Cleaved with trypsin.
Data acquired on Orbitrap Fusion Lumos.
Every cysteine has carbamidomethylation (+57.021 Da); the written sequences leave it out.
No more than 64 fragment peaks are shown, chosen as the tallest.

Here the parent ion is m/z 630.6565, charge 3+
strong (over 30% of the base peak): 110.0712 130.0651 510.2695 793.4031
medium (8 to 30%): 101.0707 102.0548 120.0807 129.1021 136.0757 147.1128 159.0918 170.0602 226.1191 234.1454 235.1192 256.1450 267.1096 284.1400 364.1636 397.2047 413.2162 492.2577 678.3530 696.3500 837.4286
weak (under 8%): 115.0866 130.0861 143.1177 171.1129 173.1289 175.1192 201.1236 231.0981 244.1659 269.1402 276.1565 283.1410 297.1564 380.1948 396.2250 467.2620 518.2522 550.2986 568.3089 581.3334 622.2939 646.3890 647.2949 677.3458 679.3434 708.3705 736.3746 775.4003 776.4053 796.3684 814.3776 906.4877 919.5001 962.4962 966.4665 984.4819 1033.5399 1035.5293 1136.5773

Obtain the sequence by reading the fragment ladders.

Neutral mass 1888.948 Da (precursor m/z 630.6565, 3+).

The y series goes from the C-terminus, and its starting value is water plus a proton (19.018):
y1 147.1128: +128.0950 = K
y2 276.1565: +129.0437 = E
y3 413.2162: +137.0597 = H
y4 510.2695: +97.0533 = P
y5 696.3500: +186.0805 = W
y6 793.4031: +97.0531 = P
y7 906.4877: +113.0846 = L/I
y8 1035.5293: +129.0416 = E
y9 1136.5773: +101.0480 = T
Final y -> MH+: 753.38 = an unassigned stretch

In the b series, reading runs from the N-terminus and begins at a proton (1.007):
b2 171.1129: +170.1056 = a gap, perhaps A + V, or G + L/I
b4 396.2250: +225.1121 = a gap, perhaps P + Q
b5 467.2620: +71.0370 = A
b6 568.3089: +101.0469 = T
b ion 984.4819: +416.1730 = an unassigned stretch

Joining the ladders at b 568.3089 and y 1136.5773: 186.08 = W

What the steps support is {170.1056}{225.1121}ATWTELPWPHEK; they leave the rest open. I and L are not distinguished.

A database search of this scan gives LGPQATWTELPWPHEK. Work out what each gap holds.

Gap 170.1056 -> LG (170.106)
Gap 225.1121 -> PQ (225.111)
Whole peptide: calculated 1888.947 Da, measured 1888.948.

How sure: 99%
Fragment ions: 510.2695 is y4, 793.4031 is y6, 110.0712 is immonium H, 235.1192 is int(PH), 159.0918 is immonium W, 397.2047 is y6^2+, 413.2162 is y3, 284.1400 is int(PW), 129.1021 is y1-H2O, 364.1636 is int(PHE), 226.1191 is int(PQ), 696.3500 is y5, 102.0548 is immonium E, 256.1450 is int(PW-CO), 147.1128 is y1, 492.2577 is y4-H2O, 267.1096 is int(HE), 101.0707 is immonium Q, 837.4286 is b8-H2O, 906.4877 is y7, 283.1410 is int(GPQ), 647.2949 is int(PWPHE), 966.4665 is b9-H2O, 550.2986 is b6-H2O, 276.1565 is y2, 984.4819 is b9, 130.0861 is y1-NH3, 1136.5773 is y9, 231.0981 is int(TE), 1035.5293 is y8, 518.2522 is int(PWPH), 396.2250 is b4, 568.3089 is b6, 171.1129 is b2, 297.1564 is int(PQA), 736.3746 is b7-H2O, 467.2620 is b5, 143.1177 is a2